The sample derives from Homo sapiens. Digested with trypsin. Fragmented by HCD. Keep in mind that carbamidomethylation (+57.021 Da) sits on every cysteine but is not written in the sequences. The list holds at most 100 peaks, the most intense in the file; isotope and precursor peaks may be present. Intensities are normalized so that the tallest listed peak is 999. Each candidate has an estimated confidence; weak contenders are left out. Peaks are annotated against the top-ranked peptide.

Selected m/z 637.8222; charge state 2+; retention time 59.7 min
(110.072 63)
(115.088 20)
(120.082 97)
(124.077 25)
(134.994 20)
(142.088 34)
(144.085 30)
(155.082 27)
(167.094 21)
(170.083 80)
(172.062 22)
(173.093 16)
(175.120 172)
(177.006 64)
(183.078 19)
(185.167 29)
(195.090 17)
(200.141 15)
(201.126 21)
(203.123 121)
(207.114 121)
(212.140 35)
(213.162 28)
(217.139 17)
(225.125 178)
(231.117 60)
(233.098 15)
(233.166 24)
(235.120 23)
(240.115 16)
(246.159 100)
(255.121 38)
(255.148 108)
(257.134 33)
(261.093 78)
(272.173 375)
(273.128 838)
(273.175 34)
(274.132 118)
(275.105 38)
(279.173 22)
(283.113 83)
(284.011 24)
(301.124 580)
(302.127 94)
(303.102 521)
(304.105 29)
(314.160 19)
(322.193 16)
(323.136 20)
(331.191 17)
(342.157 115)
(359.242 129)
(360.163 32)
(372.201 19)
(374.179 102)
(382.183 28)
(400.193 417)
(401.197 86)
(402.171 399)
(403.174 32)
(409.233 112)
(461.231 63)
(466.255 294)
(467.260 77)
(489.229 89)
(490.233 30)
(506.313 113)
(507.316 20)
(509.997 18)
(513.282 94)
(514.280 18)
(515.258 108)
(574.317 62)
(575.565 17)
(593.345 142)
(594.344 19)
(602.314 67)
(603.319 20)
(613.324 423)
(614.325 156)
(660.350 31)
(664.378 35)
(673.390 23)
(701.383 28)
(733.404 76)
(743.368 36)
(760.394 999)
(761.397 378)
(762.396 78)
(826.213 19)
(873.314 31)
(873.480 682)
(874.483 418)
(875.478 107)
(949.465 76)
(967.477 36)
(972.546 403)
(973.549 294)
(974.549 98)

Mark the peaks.
  175.120 y1
  272.173 y2
  409.233 y3
  466.255 y4
  613.324 y5
  760.394 y6
  873.480 y7
  972.546 y8
  172.062 b1
  303.102 b2
  402.171 b3
  515.258 b4
  255.148 y2-NH3
  743.368 y6-NH3
  275.105 a2
  374.179 a3
  167.094 internal GH-CO
  185.167 internal VI-CO
  195.090 internal GH
  203.123 internal MV-CO
  213.162 internal VI
  231.117 internal MV
  235.120 internal HP
  342.157 internal FGH
  489.229 internal FFGH
  110.072 immonium H
  120.082 immonium F
  273.175 y2 iso1
  304.105 b2 iso1
  403.174 b3 iso1
  467.260 y4 iso1
  490.233 internal FFGH iso1
  614.325 y5 iso1
  761.397 y6 iso1
  762.396 y6 iso2
  874.483 y7 iso1
  973.549 y8 iso1
  974.549 y8 iso2

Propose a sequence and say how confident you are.
(ac)-EMVIFFGHPR (99%)

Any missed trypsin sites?
No missed cleavages.

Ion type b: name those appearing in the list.
b1, b2, b3 and b4.

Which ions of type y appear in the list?
y1, y2, y3, y4, y5, y6, y7 and y8.